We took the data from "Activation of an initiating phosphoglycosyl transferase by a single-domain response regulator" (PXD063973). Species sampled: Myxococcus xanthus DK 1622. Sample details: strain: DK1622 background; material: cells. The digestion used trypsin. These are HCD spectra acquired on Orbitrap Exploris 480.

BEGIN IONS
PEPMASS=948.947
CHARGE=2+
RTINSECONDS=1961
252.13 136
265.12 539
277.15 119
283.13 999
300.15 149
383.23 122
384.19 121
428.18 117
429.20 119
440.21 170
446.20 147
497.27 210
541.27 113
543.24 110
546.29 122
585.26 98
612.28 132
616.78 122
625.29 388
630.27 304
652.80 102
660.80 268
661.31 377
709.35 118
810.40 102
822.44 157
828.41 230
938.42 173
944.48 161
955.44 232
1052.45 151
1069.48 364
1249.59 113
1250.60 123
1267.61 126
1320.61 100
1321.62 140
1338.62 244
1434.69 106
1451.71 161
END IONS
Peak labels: 283.13: y2 +TY, 828.41: y7, 1267.61: y11, 300.15: b3 +ALD, 429.20: b4 +E, 543.24: b5 +N, 630.27: b6 +S, 955.44: b9 +PDI, 1069.48: b10 +N, 1338.62: b13 +PTA, 1451.71: b14 +L, 265.12: y2-H2O, 428.18: y3-H2O, 541.27: y4-H2O, 810.40: y7-H2O, 1249.59: y11-H2O, 1250.60: y11-NH3, 938.42: b9-NH3, 1052.45: b10-NH3, 1320.61: b13-H2O, 1434.69: b14-NH3, 277.15: internal LY, 383.23: internal PTAL, 384.19: internal NPTA, 440.21: internal PDIN, 546.29: internal PTALY, 1321.62: b13-H2O isotope
Peptide: ALDENSPDINPTALYTY - 0.99
Monoisotopic mass: 1895.8789 Da; Share of listed intensity explained: 69%; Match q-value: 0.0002; Observed mass: 1895.879 Da